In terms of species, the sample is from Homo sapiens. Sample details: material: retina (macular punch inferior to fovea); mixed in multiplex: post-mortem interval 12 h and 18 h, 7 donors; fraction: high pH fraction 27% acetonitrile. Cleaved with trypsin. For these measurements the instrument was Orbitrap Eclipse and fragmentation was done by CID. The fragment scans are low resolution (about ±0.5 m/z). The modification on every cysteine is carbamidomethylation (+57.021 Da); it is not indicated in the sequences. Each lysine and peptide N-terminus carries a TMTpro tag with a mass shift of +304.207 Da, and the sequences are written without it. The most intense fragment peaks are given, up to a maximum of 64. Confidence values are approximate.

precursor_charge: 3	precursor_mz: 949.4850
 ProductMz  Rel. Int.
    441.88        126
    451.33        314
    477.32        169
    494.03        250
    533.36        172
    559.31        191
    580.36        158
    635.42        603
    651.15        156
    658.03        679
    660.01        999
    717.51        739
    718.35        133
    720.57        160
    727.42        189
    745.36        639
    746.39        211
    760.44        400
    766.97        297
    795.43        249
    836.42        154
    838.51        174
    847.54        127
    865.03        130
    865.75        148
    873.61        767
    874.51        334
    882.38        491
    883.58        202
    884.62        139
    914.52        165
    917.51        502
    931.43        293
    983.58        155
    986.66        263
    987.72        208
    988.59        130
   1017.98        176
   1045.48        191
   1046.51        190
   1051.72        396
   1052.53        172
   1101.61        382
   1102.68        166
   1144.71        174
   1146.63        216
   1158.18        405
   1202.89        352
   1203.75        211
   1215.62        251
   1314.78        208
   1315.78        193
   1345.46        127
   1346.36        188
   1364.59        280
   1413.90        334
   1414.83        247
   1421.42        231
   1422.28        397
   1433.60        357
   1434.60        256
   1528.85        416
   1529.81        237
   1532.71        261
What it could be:
1. LDINLLDNVVN(deam)CLYHGEGAQQR, secure
Elemental formula: C116[13C]7H197N33[15N]2O40S
Monoisotopic mass: 2845.4353 Da
Matched intensity: 51%
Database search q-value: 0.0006
Source protein: Exportin-1 (XPO1, O14980)
Taxon: Homo sapiens
Stretches of unproven order: L1-D2, I3-N4, N8-V9, C12-L13, G16-E17, G18-R22
Fragment assignments: 441.88 = y8 2+; 533.36 = b2; 559.31 = y5; 660.01 = y11 2+; 717.51 = y12 2+; 727.42 = y7-H2O; 745.36 = y7; 746.39 = y7 13C; 760.44 = b4; 766.97 = y13 2+; 873.61 = y15 2+ or b5; 882.38 = y8; 986.66 = b6; 1045.48 = y9; 1051.72 = b15 2+; 1101.61 = b7; 1102.68 = b7 13C; 1144.71 = b17 2+; 1314.78 = b9; 1315.78 = b9 13C; 1413.90 = b10; 1414.83 = b10 13C; 1433.60 = y12; 1434.60 = y12 13C; 1528.85 = b11; 1529.81 = b11 13C; 1532.71 = y13